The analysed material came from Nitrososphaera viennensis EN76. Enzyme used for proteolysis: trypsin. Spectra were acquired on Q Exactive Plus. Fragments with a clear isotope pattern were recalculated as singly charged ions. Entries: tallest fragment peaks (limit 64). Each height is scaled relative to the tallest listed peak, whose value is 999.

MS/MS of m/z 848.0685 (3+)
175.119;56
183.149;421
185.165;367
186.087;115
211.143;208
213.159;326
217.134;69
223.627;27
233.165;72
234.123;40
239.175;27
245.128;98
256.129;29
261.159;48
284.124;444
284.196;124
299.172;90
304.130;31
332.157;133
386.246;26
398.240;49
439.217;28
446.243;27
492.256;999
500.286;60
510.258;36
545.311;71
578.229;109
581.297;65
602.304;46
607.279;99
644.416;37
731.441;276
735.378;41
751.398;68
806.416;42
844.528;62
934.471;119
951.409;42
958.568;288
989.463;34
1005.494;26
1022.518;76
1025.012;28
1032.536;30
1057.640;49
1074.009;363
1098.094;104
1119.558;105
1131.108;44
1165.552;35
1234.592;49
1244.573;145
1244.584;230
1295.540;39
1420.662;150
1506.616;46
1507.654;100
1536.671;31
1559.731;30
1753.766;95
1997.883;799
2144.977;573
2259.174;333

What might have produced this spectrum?
VLANFPFSMDWDNAGAAKDPYGR
Reliability: 0.99

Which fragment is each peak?
492.256 = y4; 1997.883 = y18; 2144.977 = y19; 185.165 = a2; 213.159 = b2; 1420.662 = y13; 284.196 = b3; 934.471 = y9; 186.087 = internal AN; 578.229 = internal PFSMD; 1119.558 = y11; 607.279 = y5; 245.128 = internal FP; 1753.766 = y16; 299.172 = internal LAN; 545.311 = b5; 217.134 = internal FP-CO; 175.119 = y1; 398.240 = b4; 1234.592 = y12; 806.416 = y7; 735.378 = y6; 446.243 = internal LANF; 1005.494 = y10

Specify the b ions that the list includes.
b2, b3, b4 and b5.

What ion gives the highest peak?
Ion: y4. m/z: 492.256. Corresponds to the last 4 residues (PYGR), charge 1+.

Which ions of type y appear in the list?
y1, y4, y5, y6, y7, y9, y10, y11, y12, y13, y16, y18 and y19.

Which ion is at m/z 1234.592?
The m/z 1234.592 peak is y12, meaning the last 12 residues (DNAGAAKDPYGR), charge 1+.